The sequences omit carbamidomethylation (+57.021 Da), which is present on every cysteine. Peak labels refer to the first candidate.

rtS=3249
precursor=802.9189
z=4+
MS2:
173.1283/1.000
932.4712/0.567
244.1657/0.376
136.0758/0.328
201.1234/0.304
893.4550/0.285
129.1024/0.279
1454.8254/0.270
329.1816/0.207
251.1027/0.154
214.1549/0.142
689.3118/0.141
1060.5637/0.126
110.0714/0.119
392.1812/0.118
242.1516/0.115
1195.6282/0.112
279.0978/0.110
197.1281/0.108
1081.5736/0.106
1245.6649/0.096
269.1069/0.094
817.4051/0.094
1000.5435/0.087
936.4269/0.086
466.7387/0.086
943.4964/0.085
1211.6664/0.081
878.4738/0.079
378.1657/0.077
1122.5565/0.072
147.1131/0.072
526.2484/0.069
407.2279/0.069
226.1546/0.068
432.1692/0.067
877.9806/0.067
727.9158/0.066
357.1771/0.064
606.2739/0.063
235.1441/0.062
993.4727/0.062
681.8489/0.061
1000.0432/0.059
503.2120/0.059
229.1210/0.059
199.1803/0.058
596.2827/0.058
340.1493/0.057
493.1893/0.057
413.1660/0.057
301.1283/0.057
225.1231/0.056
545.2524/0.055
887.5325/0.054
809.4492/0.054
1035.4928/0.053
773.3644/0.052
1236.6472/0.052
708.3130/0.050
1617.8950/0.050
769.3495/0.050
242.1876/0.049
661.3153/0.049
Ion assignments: y1 147.1131, y2 244.1657, y3 407.2279, y8 932.4712, y8++ 466.7387, y9 1060.5637, y13 1454.8254, y13++ 727.9158, y14 1617.8950, y14++ 809.4492, y15++ 877.9806, y16++ 943.4964, y17++ 1000.0432, y18++ 1081.5736, y20++ 1195.6282, b2 201.1234, b3 329.1816, y1-H2O 129.1024, y2-H2O 226.1546, y7-H2O 817.4051, y21-NH3++ 1236.6472, a2 173.1283, int. LQ-CO 214.1549, int. LQ 242.1516, int. LK 242.1876, int. DY-CO 251.1027, int. MH 269.1069, int. DY 279.0978, int. HY 301.1283, int. QLD 357.1771, int. DYV 378.1657, int. LDY 392.1812, int. PGEE 413.1660, int. MHY 432.1692, int. DYVD 493.1893, int. PGEEL 526.2484, int. YIMH 545.2524, int. PGEELY 689.3118, immonium H 110.0714, immonium Y 136.0758, y17++ isotope 1000.5435
Leading candidate: SLQLDYVDLYIMHYPLALKPGEELYPK - 0.99
Calculated mass: 3207.6566 Da | Intensity explained: 78% | Bond coverage: 14 of 26 | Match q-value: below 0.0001

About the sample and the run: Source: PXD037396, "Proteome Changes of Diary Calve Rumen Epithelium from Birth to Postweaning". The biological source of the sample is Bos taurus. Proteins were cut into peptides with trypsin. Spectra from Q Exactive HF, fragmentation method HCD.